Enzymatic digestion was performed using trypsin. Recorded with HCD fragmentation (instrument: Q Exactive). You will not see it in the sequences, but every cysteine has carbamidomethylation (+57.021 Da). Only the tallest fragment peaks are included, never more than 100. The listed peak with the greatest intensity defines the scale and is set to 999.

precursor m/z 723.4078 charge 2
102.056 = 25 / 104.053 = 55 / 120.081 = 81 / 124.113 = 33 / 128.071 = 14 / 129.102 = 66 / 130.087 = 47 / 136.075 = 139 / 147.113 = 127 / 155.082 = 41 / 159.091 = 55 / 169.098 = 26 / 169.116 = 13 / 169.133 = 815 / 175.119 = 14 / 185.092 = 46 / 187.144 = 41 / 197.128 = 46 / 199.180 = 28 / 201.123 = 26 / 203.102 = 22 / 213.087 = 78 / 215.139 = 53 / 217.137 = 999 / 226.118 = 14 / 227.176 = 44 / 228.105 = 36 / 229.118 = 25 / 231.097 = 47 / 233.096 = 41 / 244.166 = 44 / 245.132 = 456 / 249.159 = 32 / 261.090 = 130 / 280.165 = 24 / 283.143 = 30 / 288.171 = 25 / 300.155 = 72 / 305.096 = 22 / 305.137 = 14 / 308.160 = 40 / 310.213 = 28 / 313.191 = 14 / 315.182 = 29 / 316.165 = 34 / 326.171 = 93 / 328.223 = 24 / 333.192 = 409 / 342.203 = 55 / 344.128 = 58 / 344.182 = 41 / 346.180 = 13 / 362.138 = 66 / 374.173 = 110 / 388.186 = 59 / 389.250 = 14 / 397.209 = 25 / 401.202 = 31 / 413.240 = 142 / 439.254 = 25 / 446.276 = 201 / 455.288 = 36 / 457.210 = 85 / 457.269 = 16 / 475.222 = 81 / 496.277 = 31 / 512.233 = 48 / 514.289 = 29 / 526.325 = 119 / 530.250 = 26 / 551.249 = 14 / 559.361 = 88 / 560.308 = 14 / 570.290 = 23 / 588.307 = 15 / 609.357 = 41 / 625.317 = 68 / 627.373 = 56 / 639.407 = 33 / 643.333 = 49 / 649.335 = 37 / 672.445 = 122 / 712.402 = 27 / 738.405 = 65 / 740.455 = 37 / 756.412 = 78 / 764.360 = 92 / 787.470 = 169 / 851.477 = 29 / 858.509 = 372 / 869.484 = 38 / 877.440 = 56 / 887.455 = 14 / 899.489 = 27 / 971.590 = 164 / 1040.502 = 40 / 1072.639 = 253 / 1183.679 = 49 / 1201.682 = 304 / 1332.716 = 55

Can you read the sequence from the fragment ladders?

Neutral precursor mass: 1444.801 Da, from m/z 723.4078 at charge 2+.

Start at 19.018 (water plus a proton) and follow the y series from the C-terminus:
y1 147.113: +128.095 = K
y2 333.192: +186.079 = W
y3 446.276: +113.084 = L/I
y4 559.361: +113.085 = L/I
y5 672.445: +113.084 = L/I
y6 787.470: +115.025 = D
y7 858.509: +71.039 = A
y8 971.590: +113.081 = L/I
y9 1072.639: +101.049 = T
y10 1201.682: +129.043 = E
y11 1332.716: +131.034 = M
Remainder from the last y ion to MH+: 113.09 = L/I

b ladder from the N-terminus, baseline proton = 1.007:
b2 245.132: +244.125 = a gap that fits F + P, or L/I + M (order open)
b3 374.173: +129.041 = E
b4 475.222: +101.049 = T
b5 588.307: +113.085 = L/I
b? 887.455: +299.148 = a gap that fits L/I + W (order open)

The match is LMETLADLLIWK (calculated mass 1444.800 Da). These steps cannot tell L from I.

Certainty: high
Interpreted peaks: 102.056: immonium E, 104.053: immonium M, 129.102: y1-H2O+, 130.087: y1-NH3+, 147.113: y1+, 159.091: immonium W, 187.144: int TL-CO, 197.128: int TL-H2O, 199.180: int LL-CO, 201.123: int DL-CO, 203.102: int ET-CO, 213.087: int ET-H2O, 215.139: int TL, 217.137: a2+, 227.176: int LL, 229.118: int DL, 231.097: int ET, 233.096: int ME-CO, 245.132: b2+, 261.090: int ME, 300.155: int LAD, 315.182: y2-H2O+, 316.165: y2-NH3+, 326.171: int ETL-H2O, 333.192: y2+, 342.203: int DLL, 344.128: int MET-H2O, 344.182: int ETL, 346.180: a3+, 362.138: int MET, 374.173: b3+, 401.202: int TLAD, 413.240: int LADL, 446.276: y3+, 455.288: int DLLI, 457.210: b4-H2O+, 475.222: b4+, 559.361: y4+, 560.308: a5+, 570.290: b5-H2O+, 588.307: b5+, 672.445: y5+, 787.470: y6+, 858.509: y7+, 887.455: b8+, 971.590: y8+, 1072.639: y9+, 1183.679: y10-H2O+, 1201.682: y10+, 1332.716: y11+